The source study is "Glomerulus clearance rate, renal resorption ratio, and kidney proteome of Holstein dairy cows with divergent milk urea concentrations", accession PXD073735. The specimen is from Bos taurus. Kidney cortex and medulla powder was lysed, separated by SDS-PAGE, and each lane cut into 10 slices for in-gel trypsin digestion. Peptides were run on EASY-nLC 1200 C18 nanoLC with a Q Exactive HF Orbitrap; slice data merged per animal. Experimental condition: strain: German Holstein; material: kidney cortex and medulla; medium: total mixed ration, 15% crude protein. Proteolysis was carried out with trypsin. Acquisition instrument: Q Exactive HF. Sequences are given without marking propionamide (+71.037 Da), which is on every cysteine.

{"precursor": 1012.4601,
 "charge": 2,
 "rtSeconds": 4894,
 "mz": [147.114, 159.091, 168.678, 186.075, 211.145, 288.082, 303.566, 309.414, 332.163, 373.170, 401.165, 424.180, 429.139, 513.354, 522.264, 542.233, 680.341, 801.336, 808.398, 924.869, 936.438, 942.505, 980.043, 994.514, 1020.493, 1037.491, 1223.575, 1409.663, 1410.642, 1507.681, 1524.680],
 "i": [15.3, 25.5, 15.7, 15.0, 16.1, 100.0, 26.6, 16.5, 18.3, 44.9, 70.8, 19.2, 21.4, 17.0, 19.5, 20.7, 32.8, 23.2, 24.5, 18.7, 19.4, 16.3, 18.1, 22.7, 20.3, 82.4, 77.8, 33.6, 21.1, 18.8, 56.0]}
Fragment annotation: y1 = 147.114, y4 = 522.264, y6 = 680.341, y7 = 808.398, y8 = 936.438, y9 = 1037.491, y10 = 1223.575, y11 = 1409.663, y12 = 1524.680, b3 = 288.082, b4 = 401.165, b7 = 801.336, y9-NH3 = 1020.493, y12-NH3 = 1507.681, a4 = 373.170, immonium W = 159.091
Assignment: DGDLVDWWTQQSANNFK (0.99)
Theoretical neutral mass: 2022.9072 Da; Precursor mass error: -0.8 ppm; Intensity explained: 70%; Bonds covered: 11 of 16; Species: Bos taurus; Neutral mass: 2022.906 Da